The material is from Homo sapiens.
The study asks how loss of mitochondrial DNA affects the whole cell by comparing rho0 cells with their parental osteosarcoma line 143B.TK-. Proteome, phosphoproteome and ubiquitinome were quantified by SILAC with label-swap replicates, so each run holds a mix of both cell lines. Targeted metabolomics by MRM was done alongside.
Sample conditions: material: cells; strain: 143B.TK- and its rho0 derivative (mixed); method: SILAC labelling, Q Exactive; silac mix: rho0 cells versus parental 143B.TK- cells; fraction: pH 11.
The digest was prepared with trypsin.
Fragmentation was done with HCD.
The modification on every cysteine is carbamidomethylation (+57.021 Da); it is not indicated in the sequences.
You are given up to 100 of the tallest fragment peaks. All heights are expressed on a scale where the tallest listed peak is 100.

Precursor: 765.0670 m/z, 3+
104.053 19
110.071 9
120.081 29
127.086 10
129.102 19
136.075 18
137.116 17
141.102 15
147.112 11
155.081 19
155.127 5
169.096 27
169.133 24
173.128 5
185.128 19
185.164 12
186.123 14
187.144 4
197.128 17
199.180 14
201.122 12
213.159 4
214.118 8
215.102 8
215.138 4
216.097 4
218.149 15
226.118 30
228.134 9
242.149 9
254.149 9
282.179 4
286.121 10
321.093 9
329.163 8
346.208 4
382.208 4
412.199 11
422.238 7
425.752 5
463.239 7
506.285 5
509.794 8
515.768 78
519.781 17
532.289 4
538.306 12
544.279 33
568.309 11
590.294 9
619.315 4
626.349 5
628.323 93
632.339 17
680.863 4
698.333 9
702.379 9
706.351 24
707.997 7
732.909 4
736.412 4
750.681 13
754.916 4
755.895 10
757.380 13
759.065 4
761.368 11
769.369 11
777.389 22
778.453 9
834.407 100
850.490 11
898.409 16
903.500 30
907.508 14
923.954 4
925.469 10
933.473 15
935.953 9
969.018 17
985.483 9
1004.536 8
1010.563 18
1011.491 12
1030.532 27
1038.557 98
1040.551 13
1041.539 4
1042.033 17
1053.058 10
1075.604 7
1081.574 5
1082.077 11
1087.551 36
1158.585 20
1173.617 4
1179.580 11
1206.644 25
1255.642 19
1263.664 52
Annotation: 104.053 immonium M, 127.086 internal-GP-28, 129.102 y1-18, 141.102 internal-PA-28, 147.112 y1, 155.081 internal-GP, 169.096 internal-PA, 169.133 internal-PV-28, 185.128 internal-AL, 197.128 internal-PV, 201.122 y2-17, 216.097 internal-GAS, 218.149 y2, 226.118 internal-GPA, 228.134 internal-VGA, 254.149 internal-GPV, 282.179 internal-PAL, 286.121 b3, 346.208 y3, 422.238 internal-PAGPV, 463.239 b9^2, 515.768 y10^2, 519.781 b10^2, 532.289 y4, 544.279 y11^2, 568.309 b11^2, 619.315 y5, 628.323 y13^2, 632.339 b13^2, 680.863 b14^2, 702.379 y21^3, 706.351 y6, 757.380 b7, 759.065 parent-18^3, 777.389 y7, 834.407 y8, 903.500 y18^2, 925.469 b9, 933.473 y9, 969.018 y19^2, 1004.536 y20^2, 1010.563 a10, 1030.532 y10, 1038.557 b10, 1053.058 y21^2, 1081.574 y22^2, 1082.077 y22^2 isotope, 1087.551 y11, 1158.585 y12, 1206.644 b12, 1255.642 y13, 1263.664 b13
What it could be:
- MGPAMLRPALPAGPVGASSWQAK (confident)
Molecular formula: C102H165N29O27S2
Organism: Homo sapiens
Residues whose order the peaks leave open: L6-R7, P8-A9